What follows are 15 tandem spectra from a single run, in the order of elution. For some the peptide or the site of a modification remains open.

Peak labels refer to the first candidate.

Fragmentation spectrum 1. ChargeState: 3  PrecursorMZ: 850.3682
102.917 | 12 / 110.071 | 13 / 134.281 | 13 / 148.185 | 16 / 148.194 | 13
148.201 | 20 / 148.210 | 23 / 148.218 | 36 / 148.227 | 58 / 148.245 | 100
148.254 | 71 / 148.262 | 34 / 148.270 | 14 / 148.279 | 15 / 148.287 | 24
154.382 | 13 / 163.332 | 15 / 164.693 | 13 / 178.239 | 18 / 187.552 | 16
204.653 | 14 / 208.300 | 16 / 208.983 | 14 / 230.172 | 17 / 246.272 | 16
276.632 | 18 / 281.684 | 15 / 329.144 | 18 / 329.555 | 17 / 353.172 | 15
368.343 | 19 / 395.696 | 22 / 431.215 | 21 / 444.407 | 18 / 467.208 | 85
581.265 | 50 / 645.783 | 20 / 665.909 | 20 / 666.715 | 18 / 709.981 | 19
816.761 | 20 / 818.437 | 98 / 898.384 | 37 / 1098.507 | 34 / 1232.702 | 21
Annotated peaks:
- 467.208: b5^2
- 581.265: b7^2
- 898.384: y7
- 1098.507: y9
- 645.783: b8^2
- 230.172: intact tag
- 110.071: Imm-H
Suggested sequence: (tmt)-YQC(cam)HDIDEC(cam)SLGQYQC(cam)SR as its M+1 isotope (prob. 70%) / something else (prob. 30%)
Precursor neutral mass: 2548.083 Da (M+1 peak)

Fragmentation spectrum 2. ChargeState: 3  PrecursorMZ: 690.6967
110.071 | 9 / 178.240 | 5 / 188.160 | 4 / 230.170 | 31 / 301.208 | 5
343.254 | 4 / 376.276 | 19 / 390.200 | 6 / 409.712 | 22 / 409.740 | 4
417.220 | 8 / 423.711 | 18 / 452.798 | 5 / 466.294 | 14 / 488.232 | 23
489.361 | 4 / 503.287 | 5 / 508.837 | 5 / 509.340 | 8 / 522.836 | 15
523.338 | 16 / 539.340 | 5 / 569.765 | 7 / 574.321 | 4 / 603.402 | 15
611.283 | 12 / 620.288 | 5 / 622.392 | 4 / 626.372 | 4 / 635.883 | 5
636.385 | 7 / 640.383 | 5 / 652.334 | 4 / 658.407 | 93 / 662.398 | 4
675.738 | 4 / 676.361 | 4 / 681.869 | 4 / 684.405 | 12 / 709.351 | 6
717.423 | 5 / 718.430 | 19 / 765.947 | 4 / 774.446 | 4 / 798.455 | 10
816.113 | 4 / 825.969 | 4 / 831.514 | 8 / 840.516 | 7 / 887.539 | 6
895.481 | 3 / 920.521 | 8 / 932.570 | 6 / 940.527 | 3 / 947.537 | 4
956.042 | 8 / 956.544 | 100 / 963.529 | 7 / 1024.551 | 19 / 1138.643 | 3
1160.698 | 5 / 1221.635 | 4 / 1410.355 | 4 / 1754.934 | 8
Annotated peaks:
- 230.170: intact tag
- 488.232: b6^2
- 718.430: y4
- 376.276: y1
- 423.711: b5^2
- 603.402: y3
- 611.283: b8-H2O^2
- 110.071: Imm-H
- 831.514: y5
- 569.765: b7^2
- 709.351: b4
- 932.570: y6
- 620.288: b8^2
- 489.361: y2
- 652.334: b3
Suggested sequence: (tmt)-VYC(cam)GHEYTIN(deam)NLK(tmt) (prob. 98%)
Modified residues: a TMT 6/10/11-plex tag on the N-terminus, carbamidomethylation on C3, deamidation on N10 and a TMT 6/10/11-plex tag on K13
Explained intensity: 27%
From protein: Hydroxyacylglutathione hydrolase, mitochondrial (IGFALS, A0ABI7WDT4)
Precursor neutral mass: 2069.068 Da

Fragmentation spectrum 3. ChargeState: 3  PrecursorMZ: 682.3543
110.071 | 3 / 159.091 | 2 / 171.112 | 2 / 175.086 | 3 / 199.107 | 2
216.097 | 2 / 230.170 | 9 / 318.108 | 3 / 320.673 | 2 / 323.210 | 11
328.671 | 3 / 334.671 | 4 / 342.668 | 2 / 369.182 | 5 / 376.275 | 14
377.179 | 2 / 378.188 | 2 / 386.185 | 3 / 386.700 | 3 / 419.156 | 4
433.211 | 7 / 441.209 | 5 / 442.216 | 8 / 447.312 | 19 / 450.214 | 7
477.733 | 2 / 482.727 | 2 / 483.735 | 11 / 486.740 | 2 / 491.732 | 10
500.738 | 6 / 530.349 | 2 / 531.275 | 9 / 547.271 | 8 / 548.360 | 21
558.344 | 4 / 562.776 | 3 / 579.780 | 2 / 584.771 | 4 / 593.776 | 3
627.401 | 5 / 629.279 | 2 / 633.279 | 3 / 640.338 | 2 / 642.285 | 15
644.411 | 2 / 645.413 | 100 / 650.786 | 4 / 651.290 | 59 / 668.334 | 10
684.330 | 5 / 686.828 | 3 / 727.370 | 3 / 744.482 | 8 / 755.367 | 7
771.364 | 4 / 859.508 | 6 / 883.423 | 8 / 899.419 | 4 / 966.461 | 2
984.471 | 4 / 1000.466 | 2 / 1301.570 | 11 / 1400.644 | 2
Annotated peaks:
- 645.413: y4
- 651.290: b8^2
- 548.360: y3
- 447.312: y2
- 642.285: b8-H2O^2
- 376.275: y1
- 1301.570: b8
- 483.735: b6-H2O^2
- 323.210: y4^2
- 668.334: b3
- 230.170: intact tag
- 531.275: b2
- 744.482: y5
- 442.216: b5^2
- 883.423: b5
- 433.211: b5-H2O^2
- 755.367: b4
- 859.508: y6
- 369.182: b4-H2O^2
- 627.401: y4-H2O
- 334.671: b3^2
- 419.156: int TW(ox)D
- 984.471: b6
- 584.771: b7-H2O^2
- 593.776: b7^2
- 318.108: int W(ox)D
- 727.370: a4
- 110.071: Imm-H
- 640.338: a3
- 171.112: int PT-CO
- 530.349: y3-H2O
- 216.097: int SQ
- 378.188: b4^2
- 159.091: Imm-W
- 199.107: int PT
- 966.461: b6-H2O
- 1400.644: b9
Suggested sequence: (tmt)-WDHSQTW(ox)DVPTAK(tmt) (prob. 35%) / (tmt)-W(ox)DHSQTWDVPTAK(tmt) (prob. 20%) / (tmt)-WDH(ox)SQTWDVPTAK(tmt) (prob. 15%) / something else (prob. 30%)
Precursor neutral mass: 2044.041 Da

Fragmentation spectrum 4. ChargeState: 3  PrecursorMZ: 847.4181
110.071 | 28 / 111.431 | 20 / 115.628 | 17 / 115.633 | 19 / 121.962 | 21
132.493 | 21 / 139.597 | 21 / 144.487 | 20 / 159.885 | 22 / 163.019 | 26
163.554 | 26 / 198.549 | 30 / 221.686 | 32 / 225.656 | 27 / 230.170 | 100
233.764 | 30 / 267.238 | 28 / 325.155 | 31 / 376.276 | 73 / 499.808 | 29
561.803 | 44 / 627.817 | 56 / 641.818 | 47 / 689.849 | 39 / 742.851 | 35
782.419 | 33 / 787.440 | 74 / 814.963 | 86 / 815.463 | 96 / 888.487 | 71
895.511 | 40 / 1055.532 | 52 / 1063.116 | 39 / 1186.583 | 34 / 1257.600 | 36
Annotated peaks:
- 230.170: intact tag
- 787.440: b5
- 376.276: y1
- 888.487: b6
- 1055.532: y6
- 641.818: b9^2
- 561.803: b8^2
- 895.511: y5
- 1257.600: y8
- 742.851: b11^2
- 1186.583: y7
- 782.419: y4
- 110.071: Imm-H
Suggested sequence: (tmt)-TVEVETPHC(cam)AMC(cam)LYNEK(tmt) as its M+1 isotope (prob. 99%)
Modified residues: a TMT 6/10/11-plex tag on the N-terminus, carbamidomethylation on C9, carbamidomethylation on C12 and a TMT 6/10/11-plex tag on K17
Explained intensity: 48%
From protein: Potassium inwardly rectifying channel subfamily J member 1 (KCNJ1, A0ABI7YRM2)
Precursor neutral mass: 2539.232 Da (M+1 peak)

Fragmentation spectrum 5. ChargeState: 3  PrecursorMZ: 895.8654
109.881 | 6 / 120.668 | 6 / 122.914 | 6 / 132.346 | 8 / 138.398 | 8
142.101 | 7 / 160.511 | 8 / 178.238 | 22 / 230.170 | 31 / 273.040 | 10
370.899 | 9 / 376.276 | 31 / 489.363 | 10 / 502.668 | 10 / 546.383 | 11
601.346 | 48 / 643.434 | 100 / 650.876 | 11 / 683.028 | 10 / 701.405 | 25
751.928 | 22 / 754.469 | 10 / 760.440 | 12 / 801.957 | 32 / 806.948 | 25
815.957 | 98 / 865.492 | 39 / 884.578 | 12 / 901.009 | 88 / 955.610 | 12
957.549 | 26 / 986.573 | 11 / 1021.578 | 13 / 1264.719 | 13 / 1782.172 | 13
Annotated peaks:
- 643.434: y4
- 815.957: b11^2
- 901.009: b13^2
- 601.346: b7^2
- 865.492: b12^2
- 230.170: intact tag
- 376.276: y1
- 957.549: b14^2
- 806.948: b11-H2O^2
- 701.405: b9^2
- 751.928: b10^2
- 1021.578: b15^2
- 955.610: y7
- 884.578: y6
- 650.876: b8^2
- 546.383: y3
- 754.469: y5-NH3
- 489.363: y2
Suggested sequence: (tmt)-EALEK(tmt)GDVTTQVALQPGLK(tmt) as its M+1 isotope (prob. 99%)
Modified residues: a TMT 6/10/11-plex tag on the N-terminus, a TMT 6/10/11-plex tag on K5 and a TMT 6/10/11-plex tag on K19
Explained intensity: 76%
From protein: Superoxide dismutase (SOD2, A0ABI7Z3P6)
Precursor neutral mass: 2684.574 Da (M+1 peak)

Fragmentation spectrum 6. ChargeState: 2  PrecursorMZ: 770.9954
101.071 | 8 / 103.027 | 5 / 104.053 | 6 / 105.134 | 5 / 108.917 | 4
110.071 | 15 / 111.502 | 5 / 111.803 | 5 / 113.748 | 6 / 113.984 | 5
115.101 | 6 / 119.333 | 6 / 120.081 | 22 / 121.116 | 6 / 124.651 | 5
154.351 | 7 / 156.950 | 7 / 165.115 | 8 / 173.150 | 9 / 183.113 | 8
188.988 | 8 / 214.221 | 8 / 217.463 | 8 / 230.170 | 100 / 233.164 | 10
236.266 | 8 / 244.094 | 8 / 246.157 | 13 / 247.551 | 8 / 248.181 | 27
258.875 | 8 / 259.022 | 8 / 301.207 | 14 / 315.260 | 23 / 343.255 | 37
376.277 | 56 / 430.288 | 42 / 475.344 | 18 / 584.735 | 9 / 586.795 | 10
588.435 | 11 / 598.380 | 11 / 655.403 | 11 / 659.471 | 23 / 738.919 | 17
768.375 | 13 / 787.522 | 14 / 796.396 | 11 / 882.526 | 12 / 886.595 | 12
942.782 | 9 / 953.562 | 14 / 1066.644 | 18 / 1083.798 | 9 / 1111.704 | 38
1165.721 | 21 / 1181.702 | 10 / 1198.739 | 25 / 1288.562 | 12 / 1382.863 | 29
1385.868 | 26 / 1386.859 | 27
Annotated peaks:
- 230.170: intact tag
- 376.277: y1
- 430.288: b2
- 1111.704: y9
- 343.255: b1
- 1198.739: y10
- 659.471: y4
- 315.260: a1
- 1165.721: b10
- 1066.644: b9
- 475.344: y2
- 787.522: y5
- 953.562: b8
- 886.595: y6
- 882.526: b7
- 655.403: b5
- 598.380: b4
- 588.435: y3
- 1181.702: y10-NH3
- 101.071: Imm-Q
Suggested sequence: (tmt)-LSPAGVQALVK(tmt) (prob. 99%)
Modified residues: a TMT 6/10/11-plex tag on the N-terminus and a TMT 6/10/11-plex tag on K11
Explained intensity: 53%
From protein: proton-translocating NAD(P)(+) transhydrogenase (NNT, A0ABI7ZK95)
Precursor neutral mass: 1539.976 Da

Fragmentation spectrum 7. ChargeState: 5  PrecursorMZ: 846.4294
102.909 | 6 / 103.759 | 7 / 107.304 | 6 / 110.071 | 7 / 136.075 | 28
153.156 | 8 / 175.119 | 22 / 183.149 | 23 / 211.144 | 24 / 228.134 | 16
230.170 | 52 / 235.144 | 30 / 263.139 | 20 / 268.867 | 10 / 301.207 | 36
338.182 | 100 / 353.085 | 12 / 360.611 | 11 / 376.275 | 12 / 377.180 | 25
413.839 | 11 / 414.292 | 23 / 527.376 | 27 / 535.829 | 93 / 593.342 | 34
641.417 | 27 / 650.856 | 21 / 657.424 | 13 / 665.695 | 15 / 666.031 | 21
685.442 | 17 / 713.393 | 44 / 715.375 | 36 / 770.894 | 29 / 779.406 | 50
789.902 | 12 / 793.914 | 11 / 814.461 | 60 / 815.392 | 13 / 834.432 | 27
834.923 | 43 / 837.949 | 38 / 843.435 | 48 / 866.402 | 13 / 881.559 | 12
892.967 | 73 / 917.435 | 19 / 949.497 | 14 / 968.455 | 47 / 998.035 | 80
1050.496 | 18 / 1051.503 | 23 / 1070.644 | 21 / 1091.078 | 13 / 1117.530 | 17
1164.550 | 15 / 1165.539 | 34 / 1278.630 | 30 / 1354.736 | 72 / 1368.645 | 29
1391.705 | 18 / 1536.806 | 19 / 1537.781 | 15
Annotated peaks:
- 535.829: y8^2
- 998.035: y16^2
- 892.967: y14^2
- 230.170: intact tag
- 779.406: y12^2
- 843.435: y13^2
- 713.393: y7
- 834.923: y13-NH3^2
- 715.375: y11^2
- 593.342: y9^2
- 235.144: a2
- 1278.630: b11-H2O
- 770.894: y12-NH3^2
- 136.075: Imm-Y
- 834.432: y13-H2O^2
- 377.180: b3
- 211.144: int PL
- 183.149: int PL-CO
- 175.119: y1
- 1070.644: y8
- 666.031: y16^3+i
- 650.856: y10^2
- 263.139: b2
- 917.435: b16^2
- 1117.530: b20^2
- 228.134: int NL
- 665.695: y16^3
- 866.402: b7
- 815.392: b22^3
- 1091.078: y18^2
- 110.071: Imm-H
Suggested sequence: VYNLDFNPPHVHGIDDITGEPLVQQEDDK(tmt)PEAVAAR (prob. 90%)
Modified residues: a TMT 6/10/11-plex tag on K29
Explained intensity: 56%
From protein: Adenylate kinase 4 (AK4, A0ABI7YK94)
Precursor neutral mass: 4227.111 Da

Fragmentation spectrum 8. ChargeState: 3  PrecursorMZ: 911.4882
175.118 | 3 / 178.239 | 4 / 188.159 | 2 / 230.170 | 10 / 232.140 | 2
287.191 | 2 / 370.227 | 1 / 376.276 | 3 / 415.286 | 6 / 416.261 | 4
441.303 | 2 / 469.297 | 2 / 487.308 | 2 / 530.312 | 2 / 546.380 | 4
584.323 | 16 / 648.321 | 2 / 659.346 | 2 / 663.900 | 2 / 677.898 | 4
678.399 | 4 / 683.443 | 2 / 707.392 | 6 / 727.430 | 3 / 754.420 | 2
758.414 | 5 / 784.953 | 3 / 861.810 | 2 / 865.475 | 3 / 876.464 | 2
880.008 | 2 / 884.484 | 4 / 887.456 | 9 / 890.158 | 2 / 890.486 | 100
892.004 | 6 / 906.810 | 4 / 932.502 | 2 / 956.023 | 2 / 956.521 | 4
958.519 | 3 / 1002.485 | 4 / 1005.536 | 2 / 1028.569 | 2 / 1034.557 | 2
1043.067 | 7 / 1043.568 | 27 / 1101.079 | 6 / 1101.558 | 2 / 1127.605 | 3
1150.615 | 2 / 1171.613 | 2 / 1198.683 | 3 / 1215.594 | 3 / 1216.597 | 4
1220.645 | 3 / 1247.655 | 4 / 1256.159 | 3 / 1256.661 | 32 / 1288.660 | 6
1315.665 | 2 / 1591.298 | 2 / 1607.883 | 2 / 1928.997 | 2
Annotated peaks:
- 584.323: b4-CH4SO
- 230.170: intact tag
- 887.456: y9
- 1043.067: y18^2
- 758.414: y8
- 416.261: y4
- 1216.597: y12+i
- 1002.485: y10
- 1215.594: y12
- 175.118: y1
- 648.321: b4
- 1034.557: y18-NH3^2
- 1101.558: y11
- 287.191: b1
- 469.297: b3-CH4SO
- 659.346: y7
- 232.140: y2
- 370.227: b2-CH4SO
Suggested sequence: (tmt)-GM(ox)VN(deam)GLWGK(tmt)VNVDEVGGEALGR (prob. 95%)
Modified residues: a TMT 6/10/11-plex tag on the N-terminus, oxidation on M2, deamidation on N4 and a TMT 6/10/11-plex tag on K9
Explained intensity: 22%
From protein: Globin A1 (GLNA1, M3WVZ4)
Precursor neutral mass: 2731.443 Da

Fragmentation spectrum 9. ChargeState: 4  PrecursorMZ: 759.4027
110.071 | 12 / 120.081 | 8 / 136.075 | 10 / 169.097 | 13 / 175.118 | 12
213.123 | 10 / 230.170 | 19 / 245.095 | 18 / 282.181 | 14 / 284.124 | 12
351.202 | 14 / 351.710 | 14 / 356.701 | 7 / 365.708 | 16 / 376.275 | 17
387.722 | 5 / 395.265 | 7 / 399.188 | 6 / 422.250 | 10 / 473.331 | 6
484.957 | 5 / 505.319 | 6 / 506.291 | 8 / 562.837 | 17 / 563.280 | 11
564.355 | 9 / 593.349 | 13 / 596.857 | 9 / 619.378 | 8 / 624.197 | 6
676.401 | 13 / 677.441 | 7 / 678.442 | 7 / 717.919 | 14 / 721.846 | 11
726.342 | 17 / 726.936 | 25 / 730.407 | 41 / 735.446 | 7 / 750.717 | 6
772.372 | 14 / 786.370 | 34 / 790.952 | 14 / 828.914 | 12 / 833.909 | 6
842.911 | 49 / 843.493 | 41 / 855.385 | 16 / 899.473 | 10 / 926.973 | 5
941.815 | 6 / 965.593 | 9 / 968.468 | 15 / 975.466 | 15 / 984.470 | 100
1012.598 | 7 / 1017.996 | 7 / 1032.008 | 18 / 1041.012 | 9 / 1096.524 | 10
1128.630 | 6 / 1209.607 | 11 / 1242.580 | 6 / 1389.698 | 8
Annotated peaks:
- 730.407: b4
- 843.493: b5
- 230.170: intact tag
- 562.837: b8^2
- 726.342: y6
- 365.708: b4^2
- 855.385: y7
- 968.468: y8
- 717.919: b11-H2O^2
- 790.952: b12^2
- 282.181: int IPA
- 676.401: b10^2
- 593.349: b3
- 175.118: y1
- 110.071: Imm-H
- 1209.607: y10
- 563.280: y5
- 422.250: b5^2
- 1096.524: y9
- 136.075: Imm-Y
- 506.291: b7^2
- 1389.698: y12-CH4SO
- 619.378: b9^2
- 395.265: int IPAL
- 356.701: b4-H2O^2
Suggested sequence: (tmt)-LYSHIPALLNTQPM(ox)LQLEYTATDR as its M+1 isotope (prob. 95%)
Modified residues: a TMT 6/10/11-plex tag on the N-terminus and oxidation on M14
Explained intensity: 41%
From protein: Fatty acid synthase (FASN, A0ABI7YDG3)
Precursor neutral mass: 3033.582 Da (M+1 peak)

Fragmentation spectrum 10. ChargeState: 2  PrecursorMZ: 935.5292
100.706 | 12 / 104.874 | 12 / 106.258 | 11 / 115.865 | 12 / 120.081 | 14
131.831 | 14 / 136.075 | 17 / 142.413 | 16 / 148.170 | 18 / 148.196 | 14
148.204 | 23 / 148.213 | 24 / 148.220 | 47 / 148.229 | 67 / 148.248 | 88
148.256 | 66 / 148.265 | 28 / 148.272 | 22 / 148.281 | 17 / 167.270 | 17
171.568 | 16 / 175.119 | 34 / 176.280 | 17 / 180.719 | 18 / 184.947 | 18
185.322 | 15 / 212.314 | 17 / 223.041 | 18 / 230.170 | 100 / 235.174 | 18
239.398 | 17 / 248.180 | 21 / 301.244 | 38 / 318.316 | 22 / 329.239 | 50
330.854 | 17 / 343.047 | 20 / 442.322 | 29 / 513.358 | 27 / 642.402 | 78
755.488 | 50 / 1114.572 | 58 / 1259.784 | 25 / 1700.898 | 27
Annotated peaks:
- 230.170: intact tag
- 642.402: b4
- 1114.572: y10
- 755.488: b5
- 329.239: b1
- 301.244: a1
- 175.119: y1
- 442.322: b2
- 513.358: b3
Suggested sequence: (tmt)-VLAELPAAELVQAC(cam)R as its M+1 isotope (prob. 85%) / something else (prob. 15%)
Modified residues: a TMT 6/10/11-plex tag on the N-terminus and carbamidomethylation on C14
Explained intensity: 36%
From protein: F-box protein 2 (FBXO2, A0ABI8ALC5)
Precursor neutral mass: 1869.044 Da (M+1 peak)

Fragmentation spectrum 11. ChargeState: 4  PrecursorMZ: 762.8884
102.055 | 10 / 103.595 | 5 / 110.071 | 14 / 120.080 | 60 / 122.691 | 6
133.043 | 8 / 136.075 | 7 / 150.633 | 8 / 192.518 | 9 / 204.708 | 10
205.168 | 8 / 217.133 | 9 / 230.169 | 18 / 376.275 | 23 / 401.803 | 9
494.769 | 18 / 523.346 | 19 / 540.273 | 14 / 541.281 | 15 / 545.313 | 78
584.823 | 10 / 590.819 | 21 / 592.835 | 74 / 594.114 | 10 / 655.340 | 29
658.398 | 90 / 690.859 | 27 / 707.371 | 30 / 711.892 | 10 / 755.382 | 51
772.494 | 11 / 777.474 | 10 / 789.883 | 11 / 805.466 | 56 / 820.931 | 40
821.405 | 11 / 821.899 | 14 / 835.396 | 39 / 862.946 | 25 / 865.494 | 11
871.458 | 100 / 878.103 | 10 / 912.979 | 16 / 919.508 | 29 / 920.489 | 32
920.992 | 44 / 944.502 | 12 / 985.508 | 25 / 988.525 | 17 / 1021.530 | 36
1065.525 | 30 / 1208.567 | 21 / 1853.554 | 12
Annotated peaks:
- 120.080: Imm-F
- 755.382: b11^2
- 835.396: b12^2
- 1021.530: y8
- 920.489: y7
- 655.340: b9^2
- 690.859: b10^2
- 590.819: b8^2
- 230.169: intact tag
- 541.281: b7^2
- 110.071: Imm-H
- 944.502: b6
- 102.055: Imm-E
- 133.043: Imm-C(cam)
- 136.075: Imm-Y
Suggested sequence: (tmt)-HLAEYTHVEAEC(cam)PFLTFEELLNR as its M+1 isotope (prob. 90%)
Modified residues: a TMT 6/10/11-plex tag on the N-terminus and carbamidomethylation on C12
Explained intensity: 29%
From protein: Asparagine--tRNA ligase, cytoplasmic (NARS1, A0ABI7YM19)
Precursor neutral mass: 3047.524 Da (M+1 peak)
Likely interfering peptide: (tmt)-SLDLFNC(cam)EVTNLNDYRENVFK(tmt), charge 4, m/z 762.89; its peaks: y1 376.275, y2 523.346, b3 545.313, b4 658.398, b5 805.466, y5 865.494, b6 919.508

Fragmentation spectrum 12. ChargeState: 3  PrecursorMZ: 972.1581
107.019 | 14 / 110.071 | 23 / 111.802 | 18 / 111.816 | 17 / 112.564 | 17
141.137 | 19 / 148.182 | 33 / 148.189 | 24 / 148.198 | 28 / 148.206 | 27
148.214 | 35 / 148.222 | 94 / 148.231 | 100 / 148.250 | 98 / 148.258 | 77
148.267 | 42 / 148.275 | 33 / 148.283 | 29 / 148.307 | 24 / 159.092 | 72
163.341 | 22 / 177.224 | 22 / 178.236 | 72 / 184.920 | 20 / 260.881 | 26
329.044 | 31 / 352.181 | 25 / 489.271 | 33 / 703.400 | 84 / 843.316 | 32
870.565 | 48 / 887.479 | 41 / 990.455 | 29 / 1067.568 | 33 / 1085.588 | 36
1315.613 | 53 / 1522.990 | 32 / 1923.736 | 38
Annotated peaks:
- 703.400: b4
- 159.092: Imm-W
- 1315.613: y11
- 887.479: b6
- 1085.588: b8
- 489.271: b2
- 1067.568: b8-H2O
- 990.455: y8
- 110.071: Imm-H
Suggested sequence: (tmt)-C(cam)VLTPSPTWIVDPIDGTC(cam)NFVHR as its M+1 isotope (prob. 90%)
Modified residues: a TMT 6/10/11-plex tag on the N-terminus, carbamidomethylation on C1 and carbamidomethylation on C18
Explained intensity: 27%
From protein: Inositol-1-monophosphatase (IMPA2, A0ABI7WB41)
Precursor neutral mass: 2913.452 Da (M+1 peak)

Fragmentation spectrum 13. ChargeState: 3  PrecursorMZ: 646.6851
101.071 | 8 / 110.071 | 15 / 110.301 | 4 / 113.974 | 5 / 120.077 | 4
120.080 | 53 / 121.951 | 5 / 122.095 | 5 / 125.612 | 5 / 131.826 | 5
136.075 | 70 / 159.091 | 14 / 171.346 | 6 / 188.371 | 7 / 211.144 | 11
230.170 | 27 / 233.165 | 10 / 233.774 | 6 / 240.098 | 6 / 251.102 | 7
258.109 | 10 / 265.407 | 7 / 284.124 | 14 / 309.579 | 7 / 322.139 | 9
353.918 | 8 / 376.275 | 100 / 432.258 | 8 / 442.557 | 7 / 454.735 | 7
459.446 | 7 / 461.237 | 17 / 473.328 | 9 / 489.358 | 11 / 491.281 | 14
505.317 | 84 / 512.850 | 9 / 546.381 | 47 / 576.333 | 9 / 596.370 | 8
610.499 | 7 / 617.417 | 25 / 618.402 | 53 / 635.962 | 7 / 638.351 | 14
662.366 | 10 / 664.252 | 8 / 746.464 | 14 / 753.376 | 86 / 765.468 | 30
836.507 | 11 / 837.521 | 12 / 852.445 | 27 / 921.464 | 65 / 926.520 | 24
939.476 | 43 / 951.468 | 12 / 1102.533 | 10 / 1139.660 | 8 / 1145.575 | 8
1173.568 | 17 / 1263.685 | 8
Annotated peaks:
- 376.275: y1
- 753.376: b5
- 505.317: y2
- 136.075: Imm-Y
- 921.464: b7-H2O
- 120.080: Imm-F
- 618.402: y3
- 939.476: b7
- 765.468: y4
- 230.170: intact tag
- 852.445: b6
- 1173.568: b9
- 461.237: int AFLE
- 638.351: b4
- 491.281: b3
- 836.507: y5
- 1102.533: b8
- 322.139: int SYA
- 1145.575: a9
- 251.102: int SY
Suggested sequence: (tmt)-GFGFDVSYAFLEK(tmt) (prob. 99%)
Modified residues: a TMT 6/10/11-plex tag on the N-terminus and a TMT 6/10/11-plex tag on K13
Explained intensity: 64%
Precursor neutral mass: 1937.033 Da

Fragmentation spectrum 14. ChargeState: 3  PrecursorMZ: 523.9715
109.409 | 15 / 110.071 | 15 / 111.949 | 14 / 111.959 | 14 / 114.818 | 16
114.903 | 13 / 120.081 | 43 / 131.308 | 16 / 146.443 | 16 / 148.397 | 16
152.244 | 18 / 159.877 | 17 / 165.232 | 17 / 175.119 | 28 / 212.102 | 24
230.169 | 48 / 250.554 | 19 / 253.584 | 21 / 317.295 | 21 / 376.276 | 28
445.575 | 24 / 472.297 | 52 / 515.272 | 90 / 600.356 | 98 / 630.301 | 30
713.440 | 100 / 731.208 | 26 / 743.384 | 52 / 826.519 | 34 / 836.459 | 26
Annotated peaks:
- 713.440: b4
- 600.356: b3
- 515.272: y4
- 743.384: y6
- 472.297: b2
- 230.169: intact tag
- 826.519: b5
- 630.301: y5
- 175.119: y1
Suggested sequence: (tmt)-LEQLLLDGPWR as its M+1 isotope (prob. 99%)
Modified residues: a TMT 6/10/11-plex tag on the N-terminus
Explained intensity: 56%
From protein: non-specific serine/threonine protein kinase (CDC42BPB, A0ABI7X6C2)
Precursor neutral mass: 1568.893 Da (M+1 peak)

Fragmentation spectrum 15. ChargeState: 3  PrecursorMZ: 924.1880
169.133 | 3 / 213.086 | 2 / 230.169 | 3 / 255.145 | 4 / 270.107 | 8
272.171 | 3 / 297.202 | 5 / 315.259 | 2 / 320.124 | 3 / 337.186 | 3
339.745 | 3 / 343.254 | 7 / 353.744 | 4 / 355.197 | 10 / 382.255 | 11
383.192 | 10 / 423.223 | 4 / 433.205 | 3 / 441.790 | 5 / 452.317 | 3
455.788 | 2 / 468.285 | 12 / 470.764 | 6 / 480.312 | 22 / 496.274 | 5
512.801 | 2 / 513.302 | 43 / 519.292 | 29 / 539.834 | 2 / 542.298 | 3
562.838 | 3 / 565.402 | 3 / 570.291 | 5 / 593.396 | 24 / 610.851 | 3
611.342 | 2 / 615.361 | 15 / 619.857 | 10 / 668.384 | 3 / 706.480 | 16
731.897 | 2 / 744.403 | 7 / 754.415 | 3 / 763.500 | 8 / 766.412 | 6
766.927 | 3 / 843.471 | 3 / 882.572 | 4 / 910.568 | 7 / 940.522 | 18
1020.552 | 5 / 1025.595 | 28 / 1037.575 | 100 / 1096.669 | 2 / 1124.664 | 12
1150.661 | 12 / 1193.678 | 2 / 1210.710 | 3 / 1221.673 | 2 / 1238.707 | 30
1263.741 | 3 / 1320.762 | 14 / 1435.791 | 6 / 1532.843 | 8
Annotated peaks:
- 1037.575: y9
- 513.302: b7^2
- 1238.707: b9
- 519.292: y9^2
- 1025.595: b7
- 593.396: b3
- 480.312: b2
- 940.522: y8
- 706.480: b4
- 615.361: y5
- 1320.762: y12
- 1150.661: y10
- 1124.664: b8
- 382.255: b5^2
- 383.192: int PN(deam)GL
- 619.857: b9^2
- 1532.843: y14
- 763.500: b5
- 270.107: int PN(deam)G
- 744.403: y6
- 343.254: b1
- 910.568: b6
- 1435.791: y13
- 470.764: y8^2
- 297.202: b3^2
- 496.274: int PN(deam)GLL
- 570.291: int PPVEF
- 1020.552: y9-NH3
- 353.744: b4^2
- 882.572: a6
- 423.223: int PPVE
- 255.145: y2-NH3
- 668.384: b10^2
- 1263.741: y11
- 843.471: y7
- 1210.710: a9
- 562.838: b8^2
- 565.402: a3
- 230.169: intact tag
- 610.851: b9-H2O^2
- 766.927: y14^2
- 452.317: a2
- 320.124: int GFD
- 433.205: int LGFD
- 272.171: y2
- 754.415: b12^2
- 315.259: a1
- 611.342: b9-NH3^2
- 1096.669: a8
- 1221.673: b9-NH3
- 455.788: b6^2
- 213.086: int PN(deam)
Suggested sequence: (tmt)-LHLLGFDVNPN(deam)GLLPPVEFPVPR (prob. 99%)
Modified residues: a TMT 6/10/11-plex tag on the N-terminus and deamidation on N11
Explained intensity: 91%
From protein: Fatty acid synthase (FASN, A0ABI7YDG3)
Precursor neutral mass: 2769.542 Da

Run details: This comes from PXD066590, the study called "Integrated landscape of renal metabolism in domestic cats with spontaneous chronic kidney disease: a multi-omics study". The specimen is from Felis catus. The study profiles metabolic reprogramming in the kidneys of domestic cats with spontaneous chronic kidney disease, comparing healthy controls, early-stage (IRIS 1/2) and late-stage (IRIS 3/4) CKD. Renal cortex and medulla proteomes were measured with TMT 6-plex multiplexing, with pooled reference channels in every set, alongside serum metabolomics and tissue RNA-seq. Sample details: material: kidney medulla. Proteins were digested with trypsin. Acquired on Orbitrap Fusion Lumos.